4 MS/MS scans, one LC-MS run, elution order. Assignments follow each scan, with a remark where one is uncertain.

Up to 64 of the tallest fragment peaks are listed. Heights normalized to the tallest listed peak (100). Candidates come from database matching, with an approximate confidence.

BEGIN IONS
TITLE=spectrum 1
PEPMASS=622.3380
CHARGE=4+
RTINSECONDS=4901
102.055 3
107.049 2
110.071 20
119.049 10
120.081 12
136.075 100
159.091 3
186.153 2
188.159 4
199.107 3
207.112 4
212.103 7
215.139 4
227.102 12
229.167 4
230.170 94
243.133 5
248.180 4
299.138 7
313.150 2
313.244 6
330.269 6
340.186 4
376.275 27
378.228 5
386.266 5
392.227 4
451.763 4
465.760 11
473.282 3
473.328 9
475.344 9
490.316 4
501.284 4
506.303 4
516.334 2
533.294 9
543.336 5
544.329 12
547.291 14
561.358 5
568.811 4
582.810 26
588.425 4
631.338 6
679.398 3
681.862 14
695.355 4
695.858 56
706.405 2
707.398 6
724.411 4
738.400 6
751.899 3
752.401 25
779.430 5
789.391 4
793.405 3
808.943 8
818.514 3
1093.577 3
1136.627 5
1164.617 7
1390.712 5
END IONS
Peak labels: no assignments
Proposed sequence: not identified

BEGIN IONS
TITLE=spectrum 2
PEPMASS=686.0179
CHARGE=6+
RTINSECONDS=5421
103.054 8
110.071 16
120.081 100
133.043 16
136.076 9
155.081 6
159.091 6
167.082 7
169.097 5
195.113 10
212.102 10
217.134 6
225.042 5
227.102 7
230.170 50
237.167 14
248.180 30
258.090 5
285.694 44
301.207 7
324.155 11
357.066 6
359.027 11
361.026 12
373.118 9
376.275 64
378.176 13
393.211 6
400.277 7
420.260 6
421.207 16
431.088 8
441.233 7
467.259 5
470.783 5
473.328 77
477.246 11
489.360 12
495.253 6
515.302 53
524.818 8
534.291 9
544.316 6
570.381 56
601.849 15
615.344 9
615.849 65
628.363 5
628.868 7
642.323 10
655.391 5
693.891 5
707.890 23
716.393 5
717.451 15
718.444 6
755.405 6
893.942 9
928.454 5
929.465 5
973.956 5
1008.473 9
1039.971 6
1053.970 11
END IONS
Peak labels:
376.28 y1+
473.33 y2+
237.17 y2++
570.38 y3+
285.69 y3++
717.45 y4+
301.21 b1+
400.28 b2+
515.30 b3+
615.85 b7++
707.89 b9++
893.94 b12++
973.96 b13++
1053.97 b14++
155.08 int PG
195.11 int PP
212.10 int PGG
227.10 int PE
258.09 int PC(+57.02)
324.16 int PPE
373.12 int PC(+57.02)D
421.21 int PPPE
495.25 int PGGPSV
534.29 int PPPEL
615.34 int C(+57.02)K(+229.16)P
716.39 int PTC(+57.02)K(+229.16)
120.08 Imm-F
133.04 Imm-C(cam)
230.17 intact tag
Proposed sequence: (+229.16)-AVDPTC(+57.02)K(+229.16)PSPC(+57.02)DC(+57.02)C(+57.02)PPPELPGGPSVFIFPPK(+229.16)
P(correct): 90%
Modifications: a TMT 6/10/11-plex tag on the N-terminus, carbamidomethylation on C6, a TMT 6/10/11-plex tag on K7, carbamidomethylation on C11, carbamidomethylation on C13, carbamidomethylation on C14 and a TMT 6/10/11-plex tag on K31; Precursor error: -1.4 ppm; Matched intensity: 71%; From protein: Ig-like domain-containing protein (A0A3Q1M3L6); Residues the ladder does not order: P4-K7, P8-S9, P10-D12, P15-I27

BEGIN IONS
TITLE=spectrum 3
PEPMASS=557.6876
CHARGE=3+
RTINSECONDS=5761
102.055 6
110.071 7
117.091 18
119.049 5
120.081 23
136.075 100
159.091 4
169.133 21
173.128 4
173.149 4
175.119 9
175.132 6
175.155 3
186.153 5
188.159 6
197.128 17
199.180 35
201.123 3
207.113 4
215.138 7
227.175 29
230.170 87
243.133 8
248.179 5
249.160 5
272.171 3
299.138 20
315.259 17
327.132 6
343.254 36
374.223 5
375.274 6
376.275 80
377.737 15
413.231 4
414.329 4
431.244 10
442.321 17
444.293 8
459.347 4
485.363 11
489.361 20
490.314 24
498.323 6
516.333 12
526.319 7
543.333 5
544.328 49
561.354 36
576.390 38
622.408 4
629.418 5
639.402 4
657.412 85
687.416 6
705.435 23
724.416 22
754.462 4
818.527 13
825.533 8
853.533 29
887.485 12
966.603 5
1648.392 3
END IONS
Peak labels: no assignments
Proposed sequence: unidentified

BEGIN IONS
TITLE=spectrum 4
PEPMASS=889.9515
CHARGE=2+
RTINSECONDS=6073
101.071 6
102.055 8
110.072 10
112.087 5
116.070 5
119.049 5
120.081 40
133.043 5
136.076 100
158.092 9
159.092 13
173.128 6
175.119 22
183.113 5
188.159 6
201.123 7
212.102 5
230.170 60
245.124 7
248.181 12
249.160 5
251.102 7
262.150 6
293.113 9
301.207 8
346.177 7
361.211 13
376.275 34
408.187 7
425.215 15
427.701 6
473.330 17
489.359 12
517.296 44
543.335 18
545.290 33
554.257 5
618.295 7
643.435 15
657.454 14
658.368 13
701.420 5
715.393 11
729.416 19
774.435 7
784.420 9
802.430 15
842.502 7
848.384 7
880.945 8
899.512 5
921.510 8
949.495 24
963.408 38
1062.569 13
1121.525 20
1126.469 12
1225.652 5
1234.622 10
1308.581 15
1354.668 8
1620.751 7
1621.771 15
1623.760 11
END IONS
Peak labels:
175.12 y1+
262.15 y2+
425.22 y3+
554.26 y4+
1121.53 y9+
1234.62 y10+
545.29 b3+
658.37 b4+
715.39 b5+
802.43 b6+
949.50 b7+
1062.57 b8+
1225.65 b9+
1354.67 b10+
158.09 y1-NH3+
245.12 y2-NH3+
408.19 y3-NH3+
784.42 b6-H2O+
517.30 a3+
774.44 a6+
880.95 parent-H2O++
251.10 int YS
293.11 int YE
102.06 Imm-E
112.09 Imm-R-NH3
120.08 Imm-F
136.08 Imm-Y
230.17 intact tag
Proposed sequence: (+229.16)-D(-18.01)AFLGSFLYEYSR
P(correct): 85%
Modifications: a TMT 6/10/11-plex tag on the N-terminus and dehydration on D1; Precursor error: +0.3 ppm; Matched intensity: 57%; From protein: Albumin (ALB, P02769); Residues the ladder does not order: D1-F3

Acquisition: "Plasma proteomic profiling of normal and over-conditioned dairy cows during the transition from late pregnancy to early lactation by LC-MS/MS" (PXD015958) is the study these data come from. Organism of origin: Bos taurus. Conditions of this sample: strain: Holstein; material: blood plasma. For digestion, trypsin was used. Data acquired on Q Exactive Plus.